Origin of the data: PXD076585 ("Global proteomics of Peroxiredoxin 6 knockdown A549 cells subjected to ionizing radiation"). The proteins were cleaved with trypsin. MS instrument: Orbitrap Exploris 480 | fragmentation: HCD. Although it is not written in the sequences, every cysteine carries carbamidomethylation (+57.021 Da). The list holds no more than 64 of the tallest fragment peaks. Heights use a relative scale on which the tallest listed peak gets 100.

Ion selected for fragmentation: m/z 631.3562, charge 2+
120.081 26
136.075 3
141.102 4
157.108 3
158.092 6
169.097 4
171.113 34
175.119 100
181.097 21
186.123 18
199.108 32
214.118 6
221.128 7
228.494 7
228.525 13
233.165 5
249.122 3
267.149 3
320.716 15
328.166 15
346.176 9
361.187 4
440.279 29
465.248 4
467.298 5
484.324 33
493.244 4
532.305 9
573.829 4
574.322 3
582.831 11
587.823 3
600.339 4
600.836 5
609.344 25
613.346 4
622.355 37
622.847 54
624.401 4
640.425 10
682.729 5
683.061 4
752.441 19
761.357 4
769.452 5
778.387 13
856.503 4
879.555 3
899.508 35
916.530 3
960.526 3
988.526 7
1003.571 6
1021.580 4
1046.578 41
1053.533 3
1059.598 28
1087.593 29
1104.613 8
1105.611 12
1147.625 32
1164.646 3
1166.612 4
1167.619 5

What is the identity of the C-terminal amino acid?
Arginine, symbol R.

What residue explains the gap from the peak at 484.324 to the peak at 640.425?
The observed gap, 156.101, agrees with the residue mass of arginine (R), 156.101.

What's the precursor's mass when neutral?
1260.698 Da. Working: subtract the proton mass 1.00728 from the m/z, then multiply by 2.

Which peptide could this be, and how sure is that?
PTFFERPLVR [99%]

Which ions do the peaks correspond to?
120.081  immonium F
157.108  y1-H2O
158.092  y1-NH3
171.113  a2
175.119  y1
181.097  b2-H2O
199.108  b2
221.128  int(TF-CO)
249.122  int(TF)
320.716  y5++
328.166  b3-H2O
346.176  b3
465.248  a4
467.298  y4-NH3
484.324  y4
493.244  b4
532.305  y8++
573.829  y9-H2O++
574.322  y9-NH3++
582.831  y9++
622.355  p-H2O++
622.847  p-NH3++
640.425  y5
752.441  y6-NH3
761.357  b6-NH3
778.387  b6
899.508  y7-NH3
916.530  y7
960.526  a8
988.526  b8
1046.578  y8-NH3
1059.598  a9
1087.593  b9
1147.625  y9-NH3
1164.646  y9

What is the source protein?
Aldo-keto reductase family 1 member B10 (AKR1B10, O60218), residues 81 to 90; the same sequence is also encoded elsewhere (other genes: 1).